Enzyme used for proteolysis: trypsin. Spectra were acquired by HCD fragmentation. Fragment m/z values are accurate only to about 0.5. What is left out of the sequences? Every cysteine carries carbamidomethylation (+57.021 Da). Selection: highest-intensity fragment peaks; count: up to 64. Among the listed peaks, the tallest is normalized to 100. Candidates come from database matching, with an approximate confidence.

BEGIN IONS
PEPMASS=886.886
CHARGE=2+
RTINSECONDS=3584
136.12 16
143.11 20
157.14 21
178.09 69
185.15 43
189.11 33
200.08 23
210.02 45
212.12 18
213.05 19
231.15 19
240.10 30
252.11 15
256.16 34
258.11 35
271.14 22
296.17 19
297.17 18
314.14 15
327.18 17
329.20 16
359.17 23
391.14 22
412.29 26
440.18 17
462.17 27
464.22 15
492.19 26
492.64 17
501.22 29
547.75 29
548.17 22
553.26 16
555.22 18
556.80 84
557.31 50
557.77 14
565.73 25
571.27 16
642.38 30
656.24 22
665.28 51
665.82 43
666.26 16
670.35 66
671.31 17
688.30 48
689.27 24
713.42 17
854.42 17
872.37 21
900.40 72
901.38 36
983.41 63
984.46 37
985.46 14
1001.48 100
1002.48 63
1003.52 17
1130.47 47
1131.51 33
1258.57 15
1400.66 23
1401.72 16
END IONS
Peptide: EPACDDPDTEQAALAAV
Conf.: 0.90
Mods: only the fixed ones
Chemical formula: C72H113N19O31S
Monoisotopic mass: 1771.7571 Da
Explained intensity: 39%
Backbone bonds with an ion: 7 of 16
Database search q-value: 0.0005
Termini: one end was not made by the enzyme
Ions assigned:
- y2, 189.11
- b4-H2O, 440.18
- b5-H2O, 555.22
- b6-H2O, 670.35
- b6-H2O+i, 671.31
- b6, 688.30
- b6+i, 689.27
- a8, 872.37
- b8, 900.40
- b8+i, 901.38
- b9-H2O, 983.41
- b9-H2O+i, 984.46
- b9, 1001.48
- b9+i, 1002.48
- b10, 1130.47
- b10+i, 1131.51
- b11, 1258.57
- b13, 1400.66
- b13+i, 1401.72